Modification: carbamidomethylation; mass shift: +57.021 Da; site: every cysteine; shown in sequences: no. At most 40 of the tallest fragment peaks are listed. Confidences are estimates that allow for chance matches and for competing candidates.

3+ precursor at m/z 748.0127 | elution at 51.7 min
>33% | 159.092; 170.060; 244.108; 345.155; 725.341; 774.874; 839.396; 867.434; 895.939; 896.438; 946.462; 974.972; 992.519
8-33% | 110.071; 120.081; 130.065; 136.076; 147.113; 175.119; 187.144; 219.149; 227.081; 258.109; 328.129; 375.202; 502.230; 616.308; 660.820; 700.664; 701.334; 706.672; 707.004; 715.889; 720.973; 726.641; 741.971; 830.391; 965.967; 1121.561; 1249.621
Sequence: WGTIEVENTTH[+15.9949]CEFAYLR, 0.30
Precursor neutral mass: 2241.016 Da
Interpreted peaks:
110.071  imm H
120.081  imm F
136.076  imm Y
159.092  imm W
175.119  y1
244.108  b2
345.155  b3

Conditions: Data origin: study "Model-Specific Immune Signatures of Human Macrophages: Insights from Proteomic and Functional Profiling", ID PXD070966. Species sampled: Homo sapiens. Recorded for this sample: material: PBMC-derived macrophages; treatment: IFN-gamma; dose: 10 ng/mL; time: 48 h; medium: RPMI-1640 with 5% human serum and M-CSF. The protease here was trypsin. Recorded with HCD fragmentation (instrument: Orbitrap Exploris 480).